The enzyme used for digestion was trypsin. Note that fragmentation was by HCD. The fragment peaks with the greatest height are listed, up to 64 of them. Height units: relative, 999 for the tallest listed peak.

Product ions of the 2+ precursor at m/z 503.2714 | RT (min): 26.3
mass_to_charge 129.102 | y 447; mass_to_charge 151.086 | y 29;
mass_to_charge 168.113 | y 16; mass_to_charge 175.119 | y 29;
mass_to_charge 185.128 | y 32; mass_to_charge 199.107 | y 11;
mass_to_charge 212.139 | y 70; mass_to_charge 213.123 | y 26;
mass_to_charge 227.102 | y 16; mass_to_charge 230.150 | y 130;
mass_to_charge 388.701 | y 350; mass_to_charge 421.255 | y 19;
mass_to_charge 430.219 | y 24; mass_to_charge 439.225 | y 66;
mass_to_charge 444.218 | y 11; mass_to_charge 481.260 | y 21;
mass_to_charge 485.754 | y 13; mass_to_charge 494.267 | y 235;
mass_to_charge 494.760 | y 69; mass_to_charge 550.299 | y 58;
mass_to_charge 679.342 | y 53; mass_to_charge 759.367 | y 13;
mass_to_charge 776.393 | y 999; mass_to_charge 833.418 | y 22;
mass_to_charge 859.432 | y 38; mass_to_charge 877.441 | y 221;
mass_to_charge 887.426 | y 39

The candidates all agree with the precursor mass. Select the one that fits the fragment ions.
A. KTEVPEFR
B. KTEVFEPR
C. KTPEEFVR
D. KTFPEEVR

Option C.

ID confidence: secure
Marked peaks: y1 175.119 | int. TP 199.107 | b2-H2O 212.139 | b2-NH3 213.123 | int. PE 227.102 | b2 230.150 | y6 2+ 388.701 | y3 421.255 | y7-H2O 2+ 430.219 | y7 2+ 439.225 | parent-H2O 2+ 494.267 | parent-NH3 2+ 494.760 | y4 550.299 | y5 679.342 | y6-NH3 759.367 | y6 776.393 | y7-H2O 859.432 | y7 877.441